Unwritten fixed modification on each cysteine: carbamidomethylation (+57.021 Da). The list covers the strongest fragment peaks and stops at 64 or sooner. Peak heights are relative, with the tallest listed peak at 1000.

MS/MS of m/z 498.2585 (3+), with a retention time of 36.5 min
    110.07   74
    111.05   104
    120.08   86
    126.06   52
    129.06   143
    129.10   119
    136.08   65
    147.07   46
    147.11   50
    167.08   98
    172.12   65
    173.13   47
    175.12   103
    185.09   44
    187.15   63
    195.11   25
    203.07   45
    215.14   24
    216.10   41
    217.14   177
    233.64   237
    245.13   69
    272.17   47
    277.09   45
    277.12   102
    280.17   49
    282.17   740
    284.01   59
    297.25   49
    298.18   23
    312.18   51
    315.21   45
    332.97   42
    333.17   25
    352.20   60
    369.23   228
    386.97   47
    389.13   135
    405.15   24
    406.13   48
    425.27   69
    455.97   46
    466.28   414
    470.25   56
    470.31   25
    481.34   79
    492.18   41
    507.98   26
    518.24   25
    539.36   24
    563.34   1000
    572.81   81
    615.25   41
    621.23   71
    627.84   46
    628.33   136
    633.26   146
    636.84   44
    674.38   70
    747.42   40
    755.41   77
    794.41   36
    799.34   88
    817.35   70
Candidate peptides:
#1 MISN[+0.9840]ADPSIPPPPR, 99%
Modifications: deamidation on N4 | Calculated monoisotopic mass: 1491.7392 Da | Precursor mass error: +9.7 ppm | Protein match: Epidermal growth factor receptor kinase substrate 8 (EPS8, Q12929) | Protein positions: 201-214 | Protein's organism: Homo sapiens | Neutral mass: 1491.754 Da | Order not shown by the fragments: M1-I2, S3-A5, P7-S8
Fragment assignments: y1+ +R 175.12, y2+ +P 272.17, y3+ +P 369.23, y4+ +P 466.28, y4++ 233.64, y5+ +P 563.34, y5++ 282.17, b2+ +MI 245.13, b5+ +SN[+0.9840]A 518.24, b6+ +D 633.26, b8+ +PS 817.35, y3-NH3+ 352.20, b6-H2O+ 615.25, b8-H2O+ 799.34, a2+ 217.14, int PS-H2O 167.08, int PS 185.09, int PP 195.11, int SN[+0.9840] 203.07, int PSI-H2O 280.17, int PSI 298.18, int SN[+0.9840]AD 389.13

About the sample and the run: Sample from Homo sapiens. The protease here was trypsin. For these spectra the fragmentation method was HCD.